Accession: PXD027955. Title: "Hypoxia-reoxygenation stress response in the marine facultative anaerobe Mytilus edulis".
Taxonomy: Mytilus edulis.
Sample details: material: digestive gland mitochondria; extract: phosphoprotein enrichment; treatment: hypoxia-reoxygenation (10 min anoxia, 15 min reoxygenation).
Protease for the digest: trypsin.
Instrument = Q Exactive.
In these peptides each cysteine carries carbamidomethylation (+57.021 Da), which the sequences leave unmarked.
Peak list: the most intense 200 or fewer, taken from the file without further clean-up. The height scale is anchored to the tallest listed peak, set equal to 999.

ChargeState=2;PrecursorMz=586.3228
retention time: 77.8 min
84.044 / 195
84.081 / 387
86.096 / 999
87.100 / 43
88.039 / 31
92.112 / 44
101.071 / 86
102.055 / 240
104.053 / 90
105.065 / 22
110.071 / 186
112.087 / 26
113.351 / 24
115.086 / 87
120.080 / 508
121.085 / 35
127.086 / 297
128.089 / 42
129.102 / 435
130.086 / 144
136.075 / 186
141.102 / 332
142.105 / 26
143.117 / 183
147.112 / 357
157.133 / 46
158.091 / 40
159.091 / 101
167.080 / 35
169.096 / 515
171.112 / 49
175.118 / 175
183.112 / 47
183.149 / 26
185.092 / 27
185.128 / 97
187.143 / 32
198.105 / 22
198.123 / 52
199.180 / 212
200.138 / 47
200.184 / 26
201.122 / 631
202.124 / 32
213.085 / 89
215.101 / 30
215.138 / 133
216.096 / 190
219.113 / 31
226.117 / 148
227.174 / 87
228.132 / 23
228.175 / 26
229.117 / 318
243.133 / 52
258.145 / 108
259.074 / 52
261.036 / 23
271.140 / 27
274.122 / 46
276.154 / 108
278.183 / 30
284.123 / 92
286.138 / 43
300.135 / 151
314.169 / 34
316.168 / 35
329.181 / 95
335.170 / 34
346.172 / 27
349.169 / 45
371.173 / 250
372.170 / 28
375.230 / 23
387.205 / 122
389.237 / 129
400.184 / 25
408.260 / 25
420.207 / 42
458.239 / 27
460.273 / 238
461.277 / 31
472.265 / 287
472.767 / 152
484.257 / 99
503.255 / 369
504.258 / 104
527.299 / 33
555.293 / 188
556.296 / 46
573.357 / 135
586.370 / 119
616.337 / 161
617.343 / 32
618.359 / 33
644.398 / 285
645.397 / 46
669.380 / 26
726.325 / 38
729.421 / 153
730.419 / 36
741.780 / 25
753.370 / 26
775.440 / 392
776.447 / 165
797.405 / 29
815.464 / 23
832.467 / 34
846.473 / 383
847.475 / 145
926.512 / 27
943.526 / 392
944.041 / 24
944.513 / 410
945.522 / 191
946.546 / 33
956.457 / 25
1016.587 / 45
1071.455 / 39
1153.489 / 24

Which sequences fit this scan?
VEPAMAIALEK
Certainty: 0.99

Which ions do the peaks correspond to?
y1 +K = 147.112, y2 +E = 276.154, y3 +L = 389.237, y4 +A = 460.273, y5 +I = 573.357, y6 +A = 644.398, y7 +M = 775.440, y8 +A = 846.473, y9 +P = 943.526, y9^2 = 472.265, b2 +VE = 229.117, y1-18 = 129.102, y1-17 = 130.086, y2-18 = 258.145, a2 = 201.122, internal AMA = 274.122, internal PAM = 300.135, internal ALE = 314.169, internal MAI = 316.168, internal PAMA = 371.173, internal AMAI = 387.205, internal PAMAI = 484.257, internal PAMAIA = 555.293, imm E-18 = 84.044, imm K-17 = 84.081, imm L/I = 86.096, imm E = 102.055, imm M = 104.053, imm L/I 13C = 87.100, a2 13C = 202.124, y4 13C = 461.277, y9^2 13C = 472.767, internal PAMAIA 13C = 556.296, y6 13C = 645.397, y7 13C = 776.447, y8 13C = 847.475

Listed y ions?
y1, y2, y3, y4, y5, y6, y7, y8 and y9.